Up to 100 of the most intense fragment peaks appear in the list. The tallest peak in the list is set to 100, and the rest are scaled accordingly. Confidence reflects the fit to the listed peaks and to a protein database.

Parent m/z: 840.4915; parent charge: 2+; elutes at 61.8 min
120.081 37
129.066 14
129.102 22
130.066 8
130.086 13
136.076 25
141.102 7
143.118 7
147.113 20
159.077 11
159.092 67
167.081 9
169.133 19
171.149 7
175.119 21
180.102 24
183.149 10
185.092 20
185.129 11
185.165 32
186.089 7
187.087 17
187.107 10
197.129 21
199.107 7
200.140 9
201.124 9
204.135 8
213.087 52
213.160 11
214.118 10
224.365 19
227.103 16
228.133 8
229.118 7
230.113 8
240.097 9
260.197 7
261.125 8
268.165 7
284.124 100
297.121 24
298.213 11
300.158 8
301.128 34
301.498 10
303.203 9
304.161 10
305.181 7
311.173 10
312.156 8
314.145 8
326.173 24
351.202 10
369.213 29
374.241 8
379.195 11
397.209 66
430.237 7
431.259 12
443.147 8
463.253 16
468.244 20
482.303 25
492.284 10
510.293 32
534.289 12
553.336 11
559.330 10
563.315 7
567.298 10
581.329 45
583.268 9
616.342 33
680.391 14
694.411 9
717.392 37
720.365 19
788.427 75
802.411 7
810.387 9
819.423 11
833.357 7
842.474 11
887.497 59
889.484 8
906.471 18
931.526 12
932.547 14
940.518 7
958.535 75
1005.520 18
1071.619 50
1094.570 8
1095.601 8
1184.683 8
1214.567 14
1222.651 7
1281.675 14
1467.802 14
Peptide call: LVPDALLAVATGGAGAGVK
Match confidence: 99%
Mods: none
Chemical formula: C75H130N20O23
Calculated monoisotopic mass: 1678.9618 Da
Cleavages seen: 11 of 18
Neutral mass: 1678.968 Da
Fragment assignments: 129.102 (y1-H2O) | 130.086 (y1-NH3) | 147.113 (y1) | 185.165 (a2) | 213.160 (b2) | 228.133 (internal-AGV) | 230.113 (internal-ATG) | 284.124 (internal-PDA) | 298.213 (internal-ALL) | 300.158 (internal-DAL) | 303.203 (y3) | 312.156 (internal-VPD) | 374.241 (y4) | 397.209 (internal-PDAL) | 431.259 (y5) | 510.293 (internal-PDALL) | 581.329 (internal-PDALLA) | 616.342 (y8) | 717.392 (y9) | 788.427 (y10) | 887.497 (y11) | 940.518 (y12-H2O) | 958.535 (y12) | 1071.619 (y13) | 1467.802 (y17)
Further peaks fit a co-eluting peptide: QGQYQPMPVEEQVVSVWAGTTGK [z=3] - 186.089 (b2) | 204.135 (y2) | 305.181 (y3) | 314.145 (b3) | 463.253 (y5) | 534.289 (y6) | 720.365 (y7) | 833.357 (b7) | 906.471 (y9)

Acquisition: The biological material was derived from Streptomyces peucetius subsp. caesius. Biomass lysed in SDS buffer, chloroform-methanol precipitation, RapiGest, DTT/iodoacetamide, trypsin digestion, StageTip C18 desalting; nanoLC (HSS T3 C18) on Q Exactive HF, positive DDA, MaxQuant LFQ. Digestion was done with trypsin. The instrument in this experiment was Q Exactive HF; ions were fragmented by HCD.